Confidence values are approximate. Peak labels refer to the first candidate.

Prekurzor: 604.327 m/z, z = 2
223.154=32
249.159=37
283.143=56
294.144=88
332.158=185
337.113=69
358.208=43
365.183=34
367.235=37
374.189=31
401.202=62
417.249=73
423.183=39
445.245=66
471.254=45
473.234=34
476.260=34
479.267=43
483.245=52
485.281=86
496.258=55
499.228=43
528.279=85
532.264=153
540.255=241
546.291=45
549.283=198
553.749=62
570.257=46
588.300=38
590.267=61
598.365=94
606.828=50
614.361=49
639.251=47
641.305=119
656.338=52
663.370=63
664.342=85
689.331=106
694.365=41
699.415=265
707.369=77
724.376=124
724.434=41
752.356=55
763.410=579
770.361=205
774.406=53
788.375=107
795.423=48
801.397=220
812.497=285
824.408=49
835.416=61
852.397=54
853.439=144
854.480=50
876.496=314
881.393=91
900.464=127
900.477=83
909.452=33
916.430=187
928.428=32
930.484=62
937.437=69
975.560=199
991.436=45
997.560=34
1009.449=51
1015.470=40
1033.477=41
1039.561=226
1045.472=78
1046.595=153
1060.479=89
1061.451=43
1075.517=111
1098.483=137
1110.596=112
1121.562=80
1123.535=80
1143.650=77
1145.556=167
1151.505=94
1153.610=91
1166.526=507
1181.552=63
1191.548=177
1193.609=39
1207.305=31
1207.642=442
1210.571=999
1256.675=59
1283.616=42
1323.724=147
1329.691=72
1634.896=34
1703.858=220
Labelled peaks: 549.283 is y4; 763.410 is y6 +TI; 876.496 is y7 +L; 1039.561 is y8 +Y; 1110.596 is y9 +A; 332.158 is b3 +PAY; 445.245 is b4 +L; 546.291 is b5 +T; 485.281 is y4-CH4SO; 598.365 is y5-CH4SO; 699.415 is y6-CH4SO; 812.497 is y7-CH4SO; 975.560 is y8-CH4SO; 1046.595 is y9-CH4SO; 528.279 is b5-H2O; 417.249 is a4; 1207.642 is parent
Suggested sequence: PAYLTIQM[Oxidation]VR (confidence 99%)
Mods: oxidation on M8 | Calculated mass: 1206.6431 Da | Cleavages seen: 6 of 9 | Protein match: Ubiquitin carboxyl-terminal hydrolase 14 (Usp14, Q9JMA1) | Residues: 321-330 | Order not fixed by the main ion series: Q7-R10

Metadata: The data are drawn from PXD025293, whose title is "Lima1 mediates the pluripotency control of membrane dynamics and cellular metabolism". Source organism: Mus musculus. Conditions of this sample: treatment: proximity-dependent biotinylation of Lima1 interactors; extract: anti-biotin antibody enrichment of biotinylated peptides. Digestion protease: trypsin. Acquisition was done on timsTOF Pro. Where isotope peaks gave a fragment's charge, it was converted to its singly charged m/z.